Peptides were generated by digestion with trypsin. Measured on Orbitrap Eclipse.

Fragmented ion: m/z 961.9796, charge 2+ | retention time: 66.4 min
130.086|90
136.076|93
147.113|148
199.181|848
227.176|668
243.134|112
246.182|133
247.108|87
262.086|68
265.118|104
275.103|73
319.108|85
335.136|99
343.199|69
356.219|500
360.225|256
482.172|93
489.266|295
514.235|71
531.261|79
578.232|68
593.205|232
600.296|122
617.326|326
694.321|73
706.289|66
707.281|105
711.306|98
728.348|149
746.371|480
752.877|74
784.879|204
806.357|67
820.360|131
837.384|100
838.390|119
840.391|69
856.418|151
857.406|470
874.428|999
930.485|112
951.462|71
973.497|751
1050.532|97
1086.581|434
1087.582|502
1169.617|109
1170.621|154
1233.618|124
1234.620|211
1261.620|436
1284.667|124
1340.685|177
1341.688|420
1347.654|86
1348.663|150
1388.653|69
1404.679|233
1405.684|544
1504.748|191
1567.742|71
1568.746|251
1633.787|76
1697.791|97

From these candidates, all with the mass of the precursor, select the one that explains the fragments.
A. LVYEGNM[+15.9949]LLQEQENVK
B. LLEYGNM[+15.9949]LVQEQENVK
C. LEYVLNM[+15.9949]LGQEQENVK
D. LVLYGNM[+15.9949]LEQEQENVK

It's B: LLEYGNM[+15.9949]LVQEQENVK. For the b and y ions, the match counts are 7 for A, 16 for B, 8 for C and 7 for D.

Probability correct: 99%
Fragment annotation: 130.09 = y1-17 | 136.08 = Imm-Y | 147.11 = y1 | 199.18 = a2 | 227.18 = b2 | 243.13 = internal-LE | 246.18 = y2 | 262.09 = internal-NM[+15.9949] | 319.11 = internal-GNM[+15.9949] | 335.14 = internal-YGN | 343.20 = y3-17 | 356.22 = b3 | 360.23 = y3 | 482.17 = internal-YGNM[+15.9949] | 489.27 = y4 | 600.30 = y5-17 | 617.33 = y5 | 746.37 = y6 | 820.36 = b7-17 | 837.38 = b7 | 840.39 = y14-17^2+ | 856.42 = y7-18 | 857.41 = y7-17 | 874.43 = y7 | 973.50 = y8 | 1086.58 = y9 | 1087.58 = y9 iso1 | 1169.62 = y10-64 | 1170.62 = y10-64 iso1 | 1233.62 = y10 | 1340.69 = y12-64 | 1347.65 = y11 | 1404.68 = y12 | 1567.74 = y13